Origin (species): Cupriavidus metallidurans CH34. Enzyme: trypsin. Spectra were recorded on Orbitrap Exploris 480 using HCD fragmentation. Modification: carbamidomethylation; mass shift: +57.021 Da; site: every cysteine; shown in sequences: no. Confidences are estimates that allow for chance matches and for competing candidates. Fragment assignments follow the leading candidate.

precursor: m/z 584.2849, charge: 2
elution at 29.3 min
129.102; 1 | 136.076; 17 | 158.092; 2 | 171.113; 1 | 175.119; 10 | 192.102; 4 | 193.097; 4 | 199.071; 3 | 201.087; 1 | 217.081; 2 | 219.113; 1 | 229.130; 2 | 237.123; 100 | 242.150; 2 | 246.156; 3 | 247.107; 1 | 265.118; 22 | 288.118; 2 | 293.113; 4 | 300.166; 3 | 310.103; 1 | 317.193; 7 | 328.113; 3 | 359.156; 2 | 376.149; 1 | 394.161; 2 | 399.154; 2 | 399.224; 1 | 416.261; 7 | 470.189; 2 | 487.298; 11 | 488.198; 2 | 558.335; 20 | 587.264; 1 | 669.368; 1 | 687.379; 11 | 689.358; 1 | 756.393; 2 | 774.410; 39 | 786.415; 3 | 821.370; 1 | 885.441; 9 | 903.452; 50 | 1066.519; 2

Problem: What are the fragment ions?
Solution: 175.119 y1 +R, 246.156 y2 +A, 317.193 y3 +A, 416.261 y4 +V, 487.298 y5 +A, 558.335 y6 +A, 687.379 y7 +E, 774.410 y8 +S, 903.452 y9 +E, 1066.519 y10 +Y, 265.118 b2 +TY, 394.161 b3 +E, 158.092 y1-NH3, 229.130 y2-NH3, 300.166 y3-NH3, 669.368 y7-H2O, 756.393 y8-H2O, 885.441 y9-H2O, 247.107 b2-H2O, 376.149 b3-H2O, 237.123 a2, 171.113 internal-AV, 199.071 internal-ES-H2O, 201.087 internal-EA, 217.081 internal-ES, 242.150 internal-AAV, 288.118 internal-SEA, 293.113 internal-YE, 359.156 internal-SEAA, 136.076 Y immonium

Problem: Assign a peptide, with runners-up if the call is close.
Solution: TYESEAAVAAR
Estimated confidence: confident, 99%